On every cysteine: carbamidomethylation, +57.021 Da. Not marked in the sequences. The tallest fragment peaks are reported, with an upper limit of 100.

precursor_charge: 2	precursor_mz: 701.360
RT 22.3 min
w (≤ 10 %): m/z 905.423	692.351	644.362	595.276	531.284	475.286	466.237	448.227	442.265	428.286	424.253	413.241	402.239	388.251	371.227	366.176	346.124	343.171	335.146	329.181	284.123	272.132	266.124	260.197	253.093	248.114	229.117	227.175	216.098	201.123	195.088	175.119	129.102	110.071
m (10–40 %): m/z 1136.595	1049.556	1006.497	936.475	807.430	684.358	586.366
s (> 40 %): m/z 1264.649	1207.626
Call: HGASLEYLEQVR, 99%
Elemental formula: C61H96N18O20 | Share of listed intensity explained: 67% | Bond coverage: 10 of 11 | Protein: OBG-type G domain-containing protein (PPAR00522_LOCUS17505, A0A7S0YNC4) | Location: 114-125 | Neutral mass: 1400.705 Da | Stretches of unproven order: Q10-V11
Peaks accounted for: 110.07 = Imm-H, 175.12 = y1+, 195.09 = b2+, 201.12 = internal SL, 216.10 = internal GAS, 248.11 = b3-H2O+, 266.12 = b3+, 329.18 = internal GASL, 335.15 = b4-H2O+, 402.24 = y3+, 448.23 = b5-H2O+, 466.24 = b5+, 531.28 = y4+, 595.28 = b6+, 644.36 = y5+, 692.35 = p-H2O++, 807.43 = y6+, 936.48 = y7+, 1049.56 = y8+, 1136.60 = y9+, 1207.63 = y10+, 1264.65 = y11+

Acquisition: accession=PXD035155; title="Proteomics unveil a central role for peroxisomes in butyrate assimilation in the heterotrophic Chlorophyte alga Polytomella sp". Sample organism: Polytomella sp. SAG 198.80. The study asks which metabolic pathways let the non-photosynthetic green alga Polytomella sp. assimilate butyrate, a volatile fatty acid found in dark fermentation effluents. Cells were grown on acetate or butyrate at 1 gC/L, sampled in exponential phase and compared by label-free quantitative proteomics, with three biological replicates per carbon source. The sample: strain: SAG 198.80; material: cells; medium: HAP medium with acetate (1 gC/L); time: exponential growth phase. The enzyme used for digestion was trypsin. The instrument was Q Exactive HF.